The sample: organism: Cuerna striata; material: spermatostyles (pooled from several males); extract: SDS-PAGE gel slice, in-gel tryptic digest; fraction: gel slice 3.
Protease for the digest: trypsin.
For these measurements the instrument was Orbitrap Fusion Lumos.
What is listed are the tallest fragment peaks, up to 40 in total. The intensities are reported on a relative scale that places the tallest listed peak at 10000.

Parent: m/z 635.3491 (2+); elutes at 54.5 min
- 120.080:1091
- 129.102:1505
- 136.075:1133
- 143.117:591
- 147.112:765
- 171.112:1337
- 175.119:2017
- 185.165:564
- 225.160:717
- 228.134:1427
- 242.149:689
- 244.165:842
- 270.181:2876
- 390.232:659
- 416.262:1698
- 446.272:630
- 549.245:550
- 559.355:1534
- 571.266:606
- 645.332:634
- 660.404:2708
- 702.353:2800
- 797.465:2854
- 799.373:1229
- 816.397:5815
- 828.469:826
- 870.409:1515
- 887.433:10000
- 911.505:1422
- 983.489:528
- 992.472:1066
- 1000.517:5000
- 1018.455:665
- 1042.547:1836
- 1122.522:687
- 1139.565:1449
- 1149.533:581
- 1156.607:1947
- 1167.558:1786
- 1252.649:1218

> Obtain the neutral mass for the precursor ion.
Take the m/z, subtract 1.00728, multiply what remains by 2, and you get 1268.684 Da.

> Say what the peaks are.
143.117: a2; 171.112: b2; 175.119: y1; 242.149: internal-IQ; 270.181: b3; 416.262: y3; 645.332: y5; 702.353: y6; 799.373: y7-NH3; 816.397: y7; 870.409: y8-NH3; 887.433: y8; 983.489: y9-NH3; 1000.517: y9; 1156.607: y11

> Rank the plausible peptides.
LGVIANGNDIQR
Estimated confidence: 99%
Probably mixed in: LNMNHTLASIR/2 at m/z 635.34, with 228.134: b2; 446.272: y4; 559.355: y5; 660.404: y6; 797.465: y7; 911.505: y8; 1042.547: y9